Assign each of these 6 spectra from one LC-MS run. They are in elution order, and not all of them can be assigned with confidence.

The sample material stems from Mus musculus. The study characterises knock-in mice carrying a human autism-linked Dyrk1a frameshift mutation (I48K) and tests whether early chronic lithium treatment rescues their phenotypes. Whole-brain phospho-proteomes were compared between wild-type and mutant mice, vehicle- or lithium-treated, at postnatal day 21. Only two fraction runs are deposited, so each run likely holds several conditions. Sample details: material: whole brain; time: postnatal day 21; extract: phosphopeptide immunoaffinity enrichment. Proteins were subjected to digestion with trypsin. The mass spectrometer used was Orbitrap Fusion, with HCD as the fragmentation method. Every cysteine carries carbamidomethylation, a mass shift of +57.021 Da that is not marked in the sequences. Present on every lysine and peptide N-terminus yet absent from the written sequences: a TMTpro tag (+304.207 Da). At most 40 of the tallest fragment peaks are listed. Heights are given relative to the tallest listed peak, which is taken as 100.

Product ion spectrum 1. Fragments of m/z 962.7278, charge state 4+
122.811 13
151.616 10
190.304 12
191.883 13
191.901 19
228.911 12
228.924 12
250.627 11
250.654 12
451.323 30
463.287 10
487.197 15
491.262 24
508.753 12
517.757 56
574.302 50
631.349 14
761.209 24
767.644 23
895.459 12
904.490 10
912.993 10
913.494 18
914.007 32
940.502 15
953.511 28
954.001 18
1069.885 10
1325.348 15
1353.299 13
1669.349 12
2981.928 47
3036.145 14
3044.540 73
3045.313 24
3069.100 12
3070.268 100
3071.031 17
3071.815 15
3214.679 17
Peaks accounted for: {"451.32": "y1+ +K", "517.76": "b7++", "574.30": "b8++ +L", "913.49": "y11-H3PO4++", "508.75": "b7-H2O++"}
Interpretation: STHSSTELLASM[Oxidation]GSVDETKENGS[Phospho]VEDK at M+1
How sure: 0.25
Also possible: STHSSTELLASM[Oxidation]GSVDET[Phospho]KENGSVEDK at M+1 0.05

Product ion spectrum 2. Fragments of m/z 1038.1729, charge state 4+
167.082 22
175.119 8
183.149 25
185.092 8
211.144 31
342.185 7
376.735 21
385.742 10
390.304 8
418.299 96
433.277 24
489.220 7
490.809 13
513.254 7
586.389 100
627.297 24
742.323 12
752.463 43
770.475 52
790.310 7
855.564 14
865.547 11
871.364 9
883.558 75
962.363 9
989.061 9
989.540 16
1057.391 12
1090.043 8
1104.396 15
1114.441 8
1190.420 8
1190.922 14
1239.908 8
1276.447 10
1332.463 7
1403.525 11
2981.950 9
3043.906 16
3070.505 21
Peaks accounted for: {"175.12": "y1+ +R", "513.25": "y4+ +SHN", "627.30": "y5+ +N", "742.32": "y6+ +D", "871.36": "y7+ +E", "1403.53": "y11+", "418.30": "b1+ +L", "586.39": "b3+ +PA", "770.48": "b5+ +PS", "883.56": "b6+ +L", "1104.40": "y18-H3PO4++", "1190.42": "y20-H3PO4++", "752.46": "b5-H2O+", "865.55": "b6-H2O+", "390.30": "a1+", "855.56": "a6+", "167.08": "PS-H2O internal", "183.15": "LP-CO internal", "185.09": "PS internal", "211.14": "LP internal", "342.19": "PLM internal", "489.22": "PLMM[Oxidation] internal", "1190.92": "y20-H3PO4++ iso1"}
Interpretation: LPAPSLPLMM[Oxidation]EGNGN[Deamidated]GHEHCS[Phospho]DCENEEDNSHNR at M+1
How sure: 0.80
Also possible: LPAPSLPLMM[Oxidation]EGN[Deamidated]GNGHEHCS[Phospho]DCENEEDNSHNR at M+1 0.05

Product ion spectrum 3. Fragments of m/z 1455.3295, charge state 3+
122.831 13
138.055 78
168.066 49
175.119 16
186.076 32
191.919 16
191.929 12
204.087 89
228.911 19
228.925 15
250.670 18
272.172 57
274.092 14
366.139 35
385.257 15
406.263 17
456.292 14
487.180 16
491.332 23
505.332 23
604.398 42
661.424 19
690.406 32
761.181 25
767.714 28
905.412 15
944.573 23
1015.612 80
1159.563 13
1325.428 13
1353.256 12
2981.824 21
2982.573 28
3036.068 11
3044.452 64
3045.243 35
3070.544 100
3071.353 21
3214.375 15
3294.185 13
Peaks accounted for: {"175.12": "y1+ +R", "272.17": "y2+ +P", "385.26": "y3+ +I", "456.29": "y4+ +A", "690.41": "y6+ +PH", "905.41": "y17++", "406.26": "b1+ +T", "505.33": "b2+ +V", "604.40": "b3+ +V", "661.42": "b4+ +G", "944.57": "b7+ +PSV", "1015.61": "b8+ +A"}
Interpretation: TVVGPSVAPGNTAPS[Phospho]PSSPTS[Phospho]PTPDGTASSEM[Oxidation]NNPHAIPR at M+1
How sure: 0.10
Also possible: TVVGPSVAPGNTAPS[Phospho]PSS[Phospho]PTSPTPDGTASSEM[Oxidation]NNPHAIPR at M+1 0.10; TVVGPSVAPGNTAPSPSS[Phospho]PTS[Phospho]PTPDGTASSEM[Oxidation]NNPHAIPR at M+1 0.10; TVVGPSVAPGNTAPS[Phospho]PSSPTSPT[Phospho]PDGTASSEM[Oxidation]NNPHAIPR at M+1 0.10

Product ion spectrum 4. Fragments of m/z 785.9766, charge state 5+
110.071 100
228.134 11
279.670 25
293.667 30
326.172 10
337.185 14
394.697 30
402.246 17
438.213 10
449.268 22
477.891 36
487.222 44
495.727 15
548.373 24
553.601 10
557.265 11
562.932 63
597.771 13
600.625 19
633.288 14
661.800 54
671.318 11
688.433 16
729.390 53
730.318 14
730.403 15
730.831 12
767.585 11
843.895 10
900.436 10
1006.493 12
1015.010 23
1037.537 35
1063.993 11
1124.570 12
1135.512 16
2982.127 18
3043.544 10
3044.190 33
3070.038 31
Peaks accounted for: {"402.25": "y4+", "729.39": "y7+ +PTE", "1135.51": "y11+", "1063.99": "y20++", "449.27": "b2+ +SG", "293.67": "b3++ +H", "337.19": "b4++ +S", "394.70": "b5++ +D", "438.21": "b6++ +S", "495.73": "b7++ +N[Deamidated]", "597.77": "b9++ +GF", "633.29": "b10++ +A", "661.80": "b11++ +G", "487.22": "b12+++ +H", "843.90": "b14++ +IN", "562.93": "b14+++", "900.44": "b15++ +L", "600.63": "b15+++", "671.32": "b17+++ +PD", "1037.54": "y11-H3PO4+", "1124.57": "y12-H3PO4+", "1015.01": "y20-H3PO4++", "228.13": "IN internal", "326.17": "LPD internal", "110.07": "immonium H"}
Interpretation: SGHSDSN[Deamidated]GFAGHINLPDLVQQSHSPAGT[Phospho]PTEGLGR
How sure: 0.90

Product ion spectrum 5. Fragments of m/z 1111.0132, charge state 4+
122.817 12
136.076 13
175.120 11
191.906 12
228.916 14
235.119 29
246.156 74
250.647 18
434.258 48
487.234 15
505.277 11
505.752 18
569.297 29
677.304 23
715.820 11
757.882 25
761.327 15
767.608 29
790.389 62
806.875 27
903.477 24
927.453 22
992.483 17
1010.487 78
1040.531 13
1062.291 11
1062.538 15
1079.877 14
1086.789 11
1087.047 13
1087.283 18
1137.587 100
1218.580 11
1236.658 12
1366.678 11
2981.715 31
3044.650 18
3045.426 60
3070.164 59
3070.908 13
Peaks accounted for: {"175.12": "y1+ +R", "246.16": "y2+ +A", "677.30": "y6+", "903.48": "y8+ +II", "1040.53": "y9+ +H", "1137.59": "y10+ +P", "569.30": "y10++", "1236.66": "y11+ +V", "434.26": "b1+ +E", "790.39": "b5+", "927.45": "b6+ +H", "1010.49": "b7-H2O+", "505.75": "b7-H2O++", "806.88": "b12-H2O++", "235.12": "PH internal", "136.08": "immonium Y"}
Interpretation: EPSGN[Deamidated]HTPPQLS[Phospho]PS[Phospho]LSQSTYTTGGSLDVPHIIMQGDAR
How sure: 0.75

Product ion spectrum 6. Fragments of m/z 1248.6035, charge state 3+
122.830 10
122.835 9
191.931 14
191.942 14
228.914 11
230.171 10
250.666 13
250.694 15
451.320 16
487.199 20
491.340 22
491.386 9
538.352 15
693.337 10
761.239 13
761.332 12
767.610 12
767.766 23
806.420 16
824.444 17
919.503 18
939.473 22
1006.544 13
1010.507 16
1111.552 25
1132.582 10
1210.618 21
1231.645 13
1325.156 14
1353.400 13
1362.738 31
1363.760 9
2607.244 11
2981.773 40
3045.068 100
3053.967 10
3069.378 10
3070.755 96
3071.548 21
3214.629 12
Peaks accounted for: {"451.32": "y1+ +K", "538.35": "y2+ +S", "824.44": "y5+ +GND", "939.47": "y6+ +N[Deamidated]", "1010.51": "y7+ +A", "1111.55": "y8+ +T", "1210.62": "y9+ +V", "693.34": "b4+", "806.42": "b5+ +L", "919.50": "b6+ +L", "1006.54": "b7+ +S", "1362.74": "b11+", "1132.58": "b9-H2O+", "1231.65": "b10-H2O+"}
Interpretation: GSDELLSGSVLS[Phospho]SPNSNMSGMVVTAN[Deamidated]GNDSK
How sure: 0.90